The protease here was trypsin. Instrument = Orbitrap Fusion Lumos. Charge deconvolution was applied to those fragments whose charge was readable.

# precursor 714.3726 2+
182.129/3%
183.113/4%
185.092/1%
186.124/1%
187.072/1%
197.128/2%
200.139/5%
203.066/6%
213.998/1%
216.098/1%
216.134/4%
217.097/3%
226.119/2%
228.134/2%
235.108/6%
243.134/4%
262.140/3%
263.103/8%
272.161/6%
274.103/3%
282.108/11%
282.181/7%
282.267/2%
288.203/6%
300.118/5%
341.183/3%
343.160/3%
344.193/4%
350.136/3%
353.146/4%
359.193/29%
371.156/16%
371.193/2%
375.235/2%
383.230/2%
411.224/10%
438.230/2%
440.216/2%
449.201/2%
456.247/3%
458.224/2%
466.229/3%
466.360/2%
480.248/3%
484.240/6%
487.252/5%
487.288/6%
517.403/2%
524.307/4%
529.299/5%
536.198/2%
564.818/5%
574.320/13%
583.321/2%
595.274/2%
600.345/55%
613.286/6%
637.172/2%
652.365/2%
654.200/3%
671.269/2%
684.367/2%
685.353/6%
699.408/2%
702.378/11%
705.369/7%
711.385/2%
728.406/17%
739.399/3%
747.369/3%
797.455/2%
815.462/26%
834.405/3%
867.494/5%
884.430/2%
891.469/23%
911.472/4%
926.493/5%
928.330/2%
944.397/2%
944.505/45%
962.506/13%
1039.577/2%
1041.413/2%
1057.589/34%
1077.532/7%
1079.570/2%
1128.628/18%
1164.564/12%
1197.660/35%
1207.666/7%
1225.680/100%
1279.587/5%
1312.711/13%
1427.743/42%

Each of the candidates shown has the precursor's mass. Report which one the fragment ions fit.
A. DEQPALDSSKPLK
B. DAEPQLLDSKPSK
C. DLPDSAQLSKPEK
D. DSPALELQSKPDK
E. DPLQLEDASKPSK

D = DSPALELQSKPDK.

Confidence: secure
Labelled peaks:
- 185.092: SP internal
- 203.066: b2
- 216.098: QS internal
- 216.134: SK internal
- 243.134: LE internal
- 262.140: y2
- 282.108: b3-H2O
- 282.181: PAL internal
- 300.118: b3
- 341.183: y3-H2O
- 343.160: a4
- 344.193: QSK internal
- 353.146: b4-H2O
- 359.193: y3
- 371.156: b4
- 371.193: ELQ internal
- 411.224: PALE internal
- 456.247: a5
- 458.224: ELQS internal
- 466.229: b5-H2O
- 484.240: b5
- 487.288: y4
- 524.307: PALEL internal
- 529.299: y9^2
- 564.818: y10^2
- 574.320: y5
- 595.274: b6-H2O
- 613.286: b6
- 652.365: PALELQ internal
- 684.367: y6-H2O
- 685.353: y6-NH3
- 702.378: y6
- 705.369: prec-H2O^2
- 797.455: y7-H2O
- 815.462: y7
- 926.493: y8-H2O
- 944.505: y8
- 1039.577: y9-H2O
- 1057.589: y9
- 1128.628: y10
- 1207.666: y11-H2O
- 1225.680: y11
- 1312.711: y12
- 1427.743: prec